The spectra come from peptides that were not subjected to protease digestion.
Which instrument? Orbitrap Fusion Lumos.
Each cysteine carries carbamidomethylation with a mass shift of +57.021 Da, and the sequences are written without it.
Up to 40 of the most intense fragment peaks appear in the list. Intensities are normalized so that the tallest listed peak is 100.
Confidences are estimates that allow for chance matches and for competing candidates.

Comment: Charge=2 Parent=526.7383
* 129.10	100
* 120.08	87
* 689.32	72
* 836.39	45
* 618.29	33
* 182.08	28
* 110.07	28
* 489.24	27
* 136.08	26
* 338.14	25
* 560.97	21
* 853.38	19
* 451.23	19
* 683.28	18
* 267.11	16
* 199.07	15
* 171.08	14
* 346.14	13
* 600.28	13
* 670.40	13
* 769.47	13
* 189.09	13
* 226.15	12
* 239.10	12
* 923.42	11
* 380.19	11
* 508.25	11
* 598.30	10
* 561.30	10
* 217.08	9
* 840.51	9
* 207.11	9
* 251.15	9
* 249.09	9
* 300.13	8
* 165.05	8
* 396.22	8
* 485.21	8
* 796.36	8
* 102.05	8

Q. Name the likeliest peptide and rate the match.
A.
- ESFAEHLGY 0.99

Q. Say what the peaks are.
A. 120.08 -> F immonium | 689.32 -> y6 | 836.39 -> y7 | 618.29 -> y5 | 182.08 -> y1 | 110.07 -> H immonium | 489.24 -> y4 | 136.08 -> Y immonium | 338.14 -> internal-AEH | 853.38 -> b8-18 | 451.23 -> internal-AEHL | 683.28 -> b6-18 | 267.11 -> internal-EH | 199.07 -> b2-18 | 346.14 -> b3-18 | 600.28 -> y5-18 | 189.09 -> a2 | 239.10 -> y2 | 923.42 -> y8 | 380.19 -> internal-EHL | 217.08 -> b2 | 251.15 -> internal-HL | 485.21 -> internal-FAEH | 796.36 -> b7-18 | 102.05 -> a1

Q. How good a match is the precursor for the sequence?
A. A theoretical m/z of 526.7378 puts the error at +0.9 ppm.

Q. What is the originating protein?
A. SWI/SNF-related matrix-associated actin-dependent regulator of chromatin subfamily A member 2 (SMARCA2, P51531, Homo sapiens), residues 1027 to 1035.

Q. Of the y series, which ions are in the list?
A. y1, y2, y4, y5, y6, y7 and y8.